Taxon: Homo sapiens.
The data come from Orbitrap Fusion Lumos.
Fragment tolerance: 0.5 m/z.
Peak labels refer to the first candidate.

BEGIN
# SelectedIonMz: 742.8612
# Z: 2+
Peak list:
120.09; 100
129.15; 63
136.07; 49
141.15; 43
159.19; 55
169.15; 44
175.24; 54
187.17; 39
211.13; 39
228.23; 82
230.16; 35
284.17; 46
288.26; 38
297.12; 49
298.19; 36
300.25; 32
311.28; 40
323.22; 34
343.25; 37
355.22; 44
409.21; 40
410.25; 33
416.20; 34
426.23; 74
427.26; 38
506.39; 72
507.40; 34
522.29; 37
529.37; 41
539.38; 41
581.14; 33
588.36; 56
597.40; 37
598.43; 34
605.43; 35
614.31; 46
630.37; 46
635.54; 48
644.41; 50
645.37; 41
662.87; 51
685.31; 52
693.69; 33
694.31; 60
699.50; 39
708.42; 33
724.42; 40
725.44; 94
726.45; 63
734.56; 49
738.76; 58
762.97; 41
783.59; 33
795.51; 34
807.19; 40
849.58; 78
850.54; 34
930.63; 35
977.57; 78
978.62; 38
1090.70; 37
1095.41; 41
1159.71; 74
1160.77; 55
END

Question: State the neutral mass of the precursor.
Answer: 1483.708 Da, which is the difference m/z − 1.00728 multiplied by 2.

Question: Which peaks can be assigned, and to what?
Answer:
mz,ion
175.24,y1 +R
288.26,y2 +L
506.39,y4 +AF
605.43,y5 +V
849.58,y7 +DE
977.57,y8 +Q
1090.70,y9 +L
228.23,b2 +VQ
1159.71,y10-H3PO4
694.31,precursor-H3PO4²⁺
120.09,imm(F)
850.54,y7 iso1
978.62,y8 iso1
1160.77,y10-H3PO4 iso1

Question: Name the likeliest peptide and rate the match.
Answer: VQS[Phospho]LQDEVAFLR
Assignment confidence: 99%